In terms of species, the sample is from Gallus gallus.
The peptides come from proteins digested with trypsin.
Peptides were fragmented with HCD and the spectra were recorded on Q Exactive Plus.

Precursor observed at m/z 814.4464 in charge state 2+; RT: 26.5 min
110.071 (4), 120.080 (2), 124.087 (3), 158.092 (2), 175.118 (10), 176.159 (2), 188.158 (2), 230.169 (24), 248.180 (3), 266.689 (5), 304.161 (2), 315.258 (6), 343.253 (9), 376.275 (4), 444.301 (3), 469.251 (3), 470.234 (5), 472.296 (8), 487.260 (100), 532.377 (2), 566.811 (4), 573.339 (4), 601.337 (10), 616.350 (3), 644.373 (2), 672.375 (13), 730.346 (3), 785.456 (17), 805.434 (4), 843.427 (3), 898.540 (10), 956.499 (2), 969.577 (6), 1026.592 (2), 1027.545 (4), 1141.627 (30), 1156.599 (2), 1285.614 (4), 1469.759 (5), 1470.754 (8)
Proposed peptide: (+229.16)-LEEALLAGDPAGSR, very high
Modifications: a TMT 6/10/11-plex tag on the N-terminus; Formula: C67[13C]4H119N18[15N]O24; Precursor error: +0.2 ppm; Matched intensity: 83%; Cleavages seen: 10 of 13; Precursor neutral mass: 1626.878 Da; Order not shown by the fragments: P10-S13
Matched peaks:
110.071 4 ?
120.080 2 ?
124.087 3 ?
158.092 2 y(1)-NH3
175.118 10 y(1)
176.159 2 ?
188.158 2 ?
230.169 24 intact tag
248.180 3 ?
266.689 5 ?
304.161 2 ?
315.258 6 a(1)
343.253 9 b(1)
376.275 4 ?
444.301 3 a(2)
469.251 3 y(5)-H2O
470.234 5 y(5)-NH3
472.296 8 b(2)
487.260 100 y(5)
532.377 2 ?
566.811 4 ?
573.339 4 a(3)
601.337 10 b(3)
616.350 3 ?
644.373 2 ?
672.375 13 b(4)
730.346 3 y(8)
785.456 17 b(5)
805.434 4 precursor-H2O^2
843.427 3 y(9)
898.540 10 b(6)
956.499 2 ?
969.577 6 b(7)
1026.592 2 b(8)
1027.545 4 y(11)
1141.627 30 b(9)
1156.599 2 y(12)
1285.614 4 ?
1469.759 5 ?
1470.754 8 ?